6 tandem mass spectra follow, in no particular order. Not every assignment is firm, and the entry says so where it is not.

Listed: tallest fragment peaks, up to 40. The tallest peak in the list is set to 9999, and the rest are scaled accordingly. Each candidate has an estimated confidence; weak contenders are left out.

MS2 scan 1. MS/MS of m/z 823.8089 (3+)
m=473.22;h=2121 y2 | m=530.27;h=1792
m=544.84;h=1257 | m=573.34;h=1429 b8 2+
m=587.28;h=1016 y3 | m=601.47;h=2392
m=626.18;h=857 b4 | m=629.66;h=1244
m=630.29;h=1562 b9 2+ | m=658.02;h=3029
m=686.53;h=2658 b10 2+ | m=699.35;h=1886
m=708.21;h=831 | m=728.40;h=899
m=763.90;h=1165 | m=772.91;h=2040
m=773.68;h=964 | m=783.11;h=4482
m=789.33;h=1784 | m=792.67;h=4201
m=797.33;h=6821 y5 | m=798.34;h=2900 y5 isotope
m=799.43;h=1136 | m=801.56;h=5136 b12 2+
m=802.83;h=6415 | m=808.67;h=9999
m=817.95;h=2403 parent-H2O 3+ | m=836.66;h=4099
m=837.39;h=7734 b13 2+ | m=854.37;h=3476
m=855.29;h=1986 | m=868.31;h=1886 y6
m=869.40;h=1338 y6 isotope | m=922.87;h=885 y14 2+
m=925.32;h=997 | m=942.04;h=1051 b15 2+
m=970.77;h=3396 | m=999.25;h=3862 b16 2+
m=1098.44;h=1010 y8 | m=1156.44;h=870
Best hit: (tmt)-VAPEEH(cam)PVLLTEAPLNPK(tmt), probability 0.55 / (tmt)-VAPEEHPVLLTE(cam)APLNPK(tmt), probability 0.15 / other, probability 0.30
Too few site-determining ions to place the modification firmly.
Observed mass: 2468.405 Da

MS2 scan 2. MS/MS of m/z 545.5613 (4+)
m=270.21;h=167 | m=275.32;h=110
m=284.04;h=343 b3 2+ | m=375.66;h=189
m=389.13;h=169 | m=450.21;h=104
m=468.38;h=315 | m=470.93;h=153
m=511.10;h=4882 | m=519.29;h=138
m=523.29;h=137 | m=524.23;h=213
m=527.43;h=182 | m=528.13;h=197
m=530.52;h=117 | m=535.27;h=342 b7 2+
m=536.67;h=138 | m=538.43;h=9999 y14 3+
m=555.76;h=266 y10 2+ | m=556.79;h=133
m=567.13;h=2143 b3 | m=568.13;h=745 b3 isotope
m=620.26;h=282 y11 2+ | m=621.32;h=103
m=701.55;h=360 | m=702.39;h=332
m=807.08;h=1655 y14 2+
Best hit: (tmt)-HTVPIYEGYALPHAILR, probability 0.90
Mass error: +0.4 ppm; Intensity explained: 66%; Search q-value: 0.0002; Observed mass: 2178.216 Da; Residues whose order the peaks leave open: H1-V3, P4-Y6, G8-R17

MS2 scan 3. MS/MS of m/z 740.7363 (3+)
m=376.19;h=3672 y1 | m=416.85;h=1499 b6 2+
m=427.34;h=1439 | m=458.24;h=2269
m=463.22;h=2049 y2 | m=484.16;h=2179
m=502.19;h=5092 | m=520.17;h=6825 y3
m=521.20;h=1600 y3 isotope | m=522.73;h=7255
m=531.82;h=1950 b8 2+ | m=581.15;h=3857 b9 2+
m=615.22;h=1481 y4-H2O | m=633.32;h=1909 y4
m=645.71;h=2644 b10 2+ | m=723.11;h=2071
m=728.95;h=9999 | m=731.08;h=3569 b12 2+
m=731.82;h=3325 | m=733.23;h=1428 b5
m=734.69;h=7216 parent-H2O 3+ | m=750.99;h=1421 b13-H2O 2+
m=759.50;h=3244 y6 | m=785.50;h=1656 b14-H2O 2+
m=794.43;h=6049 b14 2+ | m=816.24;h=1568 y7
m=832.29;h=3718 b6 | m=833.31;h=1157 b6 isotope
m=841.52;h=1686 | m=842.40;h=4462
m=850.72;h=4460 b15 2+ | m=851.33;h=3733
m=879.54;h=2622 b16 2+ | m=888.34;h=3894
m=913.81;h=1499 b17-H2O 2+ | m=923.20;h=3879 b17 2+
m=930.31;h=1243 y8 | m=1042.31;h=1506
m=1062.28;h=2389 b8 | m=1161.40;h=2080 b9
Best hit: (tmt)-GADFLVTEVENGGS(-h2o)LGSK(tmt), probability 0.80 / other, probability 0.20
Observed mass: 2219.187 Da

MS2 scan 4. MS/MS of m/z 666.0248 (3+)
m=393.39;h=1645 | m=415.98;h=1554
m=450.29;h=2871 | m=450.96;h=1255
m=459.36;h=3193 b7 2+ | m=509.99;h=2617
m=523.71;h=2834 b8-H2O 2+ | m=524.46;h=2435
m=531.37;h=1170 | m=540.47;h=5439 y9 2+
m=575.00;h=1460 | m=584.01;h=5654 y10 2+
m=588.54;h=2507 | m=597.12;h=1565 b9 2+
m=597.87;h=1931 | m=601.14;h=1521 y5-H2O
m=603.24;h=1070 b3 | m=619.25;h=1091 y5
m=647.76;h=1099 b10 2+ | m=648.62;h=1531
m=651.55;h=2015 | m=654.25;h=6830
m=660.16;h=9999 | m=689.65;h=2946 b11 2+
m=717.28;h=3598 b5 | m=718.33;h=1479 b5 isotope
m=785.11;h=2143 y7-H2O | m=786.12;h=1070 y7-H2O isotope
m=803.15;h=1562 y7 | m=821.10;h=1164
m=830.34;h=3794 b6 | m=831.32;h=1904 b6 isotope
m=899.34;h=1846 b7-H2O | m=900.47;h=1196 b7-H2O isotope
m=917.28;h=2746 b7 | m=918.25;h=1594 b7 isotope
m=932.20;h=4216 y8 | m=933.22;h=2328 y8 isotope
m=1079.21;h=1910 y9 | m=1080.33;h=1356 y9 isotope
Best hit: (tmt)-LFIGGLSFETT(-h2o)DESLR, probability 0.45 / (tmt)-LFIGGLSFETTD(-h2o)ESLR, probability 0.15 / (tmt)-LFIGGLSFETTDES(-h2o)LR, probability 0.10 / (tmt)-LFIGGLSFET(-h2o)TDESLR, probability 0.10 / other, probability 0.20
Too few site-determining ions to place the modification firmly.
Observed mass: 1995.053 Da

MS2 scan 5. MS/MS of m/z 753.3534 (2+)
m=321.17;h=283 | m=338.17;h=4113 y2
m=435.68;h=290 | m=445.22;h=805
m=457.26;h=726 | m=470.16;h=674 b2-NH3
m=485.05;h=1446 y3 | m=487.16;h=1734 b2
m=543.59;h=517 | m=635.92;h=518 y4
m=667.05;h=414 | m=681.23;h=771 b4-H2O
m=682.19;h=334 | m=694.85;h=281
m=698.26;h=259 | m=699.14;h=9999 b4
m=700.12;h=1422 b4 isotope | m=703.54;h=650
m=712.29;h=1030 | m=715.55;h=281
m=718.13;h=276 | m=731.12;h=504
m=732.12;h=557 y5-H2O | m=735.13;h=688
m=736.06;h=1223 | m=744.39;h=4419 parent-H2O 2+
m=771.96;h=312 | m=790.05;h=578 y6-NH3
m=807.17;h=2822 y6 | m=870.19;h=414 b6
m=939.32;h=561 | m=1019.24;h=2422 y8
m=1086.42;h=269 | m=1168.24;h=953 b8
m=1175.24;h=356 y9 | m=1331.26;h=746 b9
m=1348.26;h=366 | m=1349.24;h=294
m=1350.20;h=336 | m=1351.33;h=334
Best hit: (tmt)-TRPDGNC(triox)FYR, probability 0.90
Mass error: -0.6 ppm; Intensity explained: 75%; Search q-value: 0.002; Species: Mus musculus; Observed mass: 1504.692 Da; Residues whose order the peaks leave open: P3-D4, G5-N6

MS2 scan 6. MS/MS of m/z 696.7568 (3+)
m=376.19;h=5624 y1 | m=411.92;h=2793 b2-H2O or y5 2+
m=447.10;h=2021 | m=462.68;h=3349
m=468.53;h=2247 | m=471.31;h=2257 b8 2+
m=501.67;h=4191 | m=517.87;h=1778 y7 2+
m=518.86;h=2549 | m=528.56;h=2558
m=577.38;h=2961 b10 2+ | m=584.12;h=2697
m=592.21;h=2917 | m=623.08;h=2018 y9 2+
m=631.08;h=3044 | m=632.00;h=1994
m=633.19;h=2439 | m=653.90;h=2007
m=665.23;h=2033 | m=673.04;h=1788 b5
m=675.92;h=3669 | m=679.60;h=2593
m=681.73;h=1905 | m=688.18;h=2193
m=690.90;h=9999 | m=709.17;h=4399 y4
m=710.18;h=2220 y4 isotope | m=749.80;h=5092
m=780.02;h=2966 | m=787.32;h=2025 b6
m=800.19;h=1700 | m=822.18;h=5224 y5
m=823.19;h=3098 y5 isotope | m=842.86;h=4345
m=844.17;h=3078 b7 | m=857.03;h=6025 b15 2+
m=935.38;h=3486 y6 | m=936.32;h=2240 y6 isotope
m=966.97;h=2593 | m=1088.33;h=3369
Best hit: (tmt)-TVSGVNGPLVILD(-h2o)HVK(tmt), probability 0.85 / other, probability 0.15
Mass error: -1.1 ppm; Intensity explained: 41%; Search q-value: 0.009; Species: Mus musculus; Observed mass: 2087.249 Da; Residues whose order the peaks leave open: T1-V5, D13-V15

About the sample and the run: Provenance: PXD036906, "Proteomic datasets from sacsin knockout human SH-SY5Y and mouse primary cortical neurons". The specimen is from Mus musculus. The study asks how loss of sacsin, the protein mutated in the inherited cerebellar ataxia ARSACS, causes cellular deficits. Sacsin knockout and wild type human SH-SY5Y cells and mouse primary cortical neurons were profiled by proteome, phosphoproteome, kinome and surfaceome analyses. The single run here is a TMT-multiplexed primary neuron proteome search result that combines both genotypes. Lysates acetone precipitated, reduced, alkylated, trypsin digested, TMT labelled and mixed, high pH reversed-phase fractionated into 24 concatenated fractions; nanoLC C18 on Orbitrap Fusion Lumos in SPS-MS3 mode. The protease used was trypsin. The method of fragmentation was CID. Fragment m/z values are accurate only to about 0.5.